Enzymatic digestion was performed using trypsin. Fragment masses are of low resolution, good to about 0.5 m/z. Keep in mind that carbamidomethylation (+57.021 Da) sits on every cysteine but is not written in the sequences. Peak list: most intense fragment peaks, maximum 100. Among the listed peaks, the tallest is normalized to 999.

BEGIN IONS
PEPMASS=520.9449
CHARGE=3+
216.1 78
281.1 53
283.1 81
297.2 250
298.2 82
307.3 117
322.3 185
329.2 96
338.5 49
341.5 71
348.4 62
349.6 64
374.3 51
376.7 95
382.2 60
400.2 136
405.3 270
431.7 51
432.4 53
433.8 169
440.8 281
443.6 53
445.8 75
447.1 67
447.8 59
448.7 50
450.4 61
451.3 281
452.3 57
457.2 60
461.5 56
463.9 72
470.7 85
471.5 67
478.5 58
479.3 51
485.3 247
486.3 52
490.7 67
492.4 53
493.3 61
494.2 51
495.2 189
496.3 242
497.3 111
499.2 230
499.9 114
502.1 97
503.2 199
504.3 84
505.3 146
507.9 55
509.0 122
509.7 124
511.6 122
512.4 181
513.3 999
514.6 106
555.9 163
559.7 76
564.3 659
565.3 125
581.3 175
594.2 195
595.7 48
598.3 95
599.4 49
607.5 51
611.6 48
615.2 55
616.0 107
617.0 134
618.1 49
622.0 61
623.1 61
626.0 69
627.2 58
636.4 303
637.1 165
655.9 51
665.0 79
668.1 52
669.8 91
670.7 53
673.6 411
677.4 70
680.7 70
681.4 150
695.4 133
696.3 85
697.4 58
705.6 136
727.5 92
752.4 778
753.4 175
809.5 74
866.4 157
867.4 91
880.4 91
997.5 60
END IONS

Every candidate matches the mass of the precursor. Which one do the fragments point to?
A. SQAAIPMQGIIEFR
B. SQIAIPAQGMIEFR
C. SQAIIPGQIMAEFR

Answer: B
Matches (b and y ions) = 11 for A, 21 for B and 8 for C.

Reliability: confident
Interpreted peaks: 216.1 b2, 322.3 y2, 329.2 b3, 376.7 y6++, 400.2 b4, 405.3 b8++, 433.8 b9++, 440.8 y7++, 451.3 y3, 452.3 y3 13C, 485.3 a5, 496.3 b5-NH3, 513.3 b5, 555.9 b11++, 564.3 y4, 565.3 y4 13C, 581.3 y10++, 617.0 y11++, 673.6 y12++, 677.4 y5-H2O, 681.4 b7, 695.4 y5, 752.4 y6, 753.4 y6 13C, 809.5 b8, 866.4 b9, 867.4 b9 13C, 880.4 y7, 997.5 b10